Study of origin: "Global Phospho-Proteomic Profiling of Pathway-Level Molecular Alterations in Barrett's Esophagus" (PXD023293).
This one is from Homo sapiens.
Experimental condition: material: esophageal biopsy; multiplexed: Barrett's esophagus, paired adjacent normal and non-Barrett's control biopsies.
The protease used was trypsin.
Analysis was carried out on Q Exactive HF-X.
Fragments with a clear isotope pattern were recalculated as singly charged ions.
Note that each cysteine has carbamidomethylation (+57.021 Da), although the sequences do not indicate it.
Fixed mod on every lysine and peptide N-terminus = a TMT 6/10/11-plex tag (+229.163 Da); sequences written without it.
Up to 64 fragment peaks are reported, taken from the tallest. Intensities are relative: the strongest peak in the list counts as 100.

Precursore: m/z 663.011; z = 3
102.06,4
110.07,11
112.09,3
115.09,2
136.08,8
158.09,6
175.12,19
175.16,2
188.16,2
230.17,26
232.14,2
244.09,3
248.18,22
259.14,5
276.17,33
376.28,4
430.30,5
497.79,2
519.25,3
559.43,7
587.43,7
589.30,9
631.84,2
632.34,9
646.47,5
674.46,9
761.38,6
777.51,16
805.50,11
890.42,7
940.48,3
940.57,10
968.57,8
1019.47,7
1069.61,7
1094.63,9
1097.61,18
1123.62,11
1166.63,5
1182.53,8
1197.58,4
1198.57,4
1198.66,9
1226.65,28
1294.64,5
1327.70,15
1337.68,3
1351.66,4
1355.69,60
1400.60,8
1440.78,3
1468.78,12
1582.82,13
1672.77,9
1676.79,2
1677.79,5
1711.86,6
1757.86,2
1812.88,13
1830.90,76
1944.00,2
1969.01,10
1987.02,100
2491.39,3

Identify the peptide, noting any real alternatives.
* KSMYEEEINETR, probability 0.99

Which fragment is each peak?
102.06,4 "imm(E)"
110.07,11 "none"
112.09,3 "imm(R-NH3)"
115.09,2 "none"
136.08,8 "imm(Y)"
158.09,6 "y(1)-NH3"
175.12,19 "y(1)"
175.16,2 "none"
188.16,2 "none"
230.17,26 "whole tag"
232.14,2 "none"
244.09,3 "int(NE)"
248.18,22 "none"
259.14,5 "y(2)-NH3"
276.17,33 "y(2)"
376.28,4 "none"
430.30,5 "none"
497.79,2 "none"
519.25,3 "y(4)"
559.43,7 "a(1)"
587.43,7 "b(1)"
589.30,9 "none"
631.84,2 "none"
632.34,9 "y(5)"
646.47,5 "a(2)"
674.46,9 "b(2)"
761.38,6 "y(6)"
777.51,16 "a(3)"
805.50,11 "b(3)"
890.42,7 "y(7)"
940.48,3 "none"
940.57,10 "a(4)"
968.57,8 "b(4)"
1019.47,7 "y(8)"
1069.61,7 "a(5)"
1094.63,9 "none"
1097.61,18 "b(5)"
1123.62,11 "none"
1166.63,5 "none"
1182.53,8 "y(9)"
1197.58,4 "none"
1198.57,4 "none"
1198.66,9 "a(6)"
1226.65,28 "b(6)"
1294.64,5 "none"
1327.70,15 "a(7)"
1337.68,3 "b(7)-H2O"
1351.66,4 "none"
1355.69,60 "b(7)"
1400.60,8 "y(11)"
1440.78,3 "a(8)"
1468.78,12 "b(8)"
1582.82,13 "b(9)"
1672.77,9 "none"
1676.79,2 "none"
1677.79,5 "none"
1711.86,6 "b(10)"
1757.86,2 "none"
1812.88,13 "none"
1830.90,76 "none"
1944.00,2 "none"
1969.01,10 "none"
1987.02,100 "parent"
2491.39,3 "none"

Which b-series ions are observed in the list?
b1, b2, b3, b4, b5, b6, b7, b8, b9 and b10.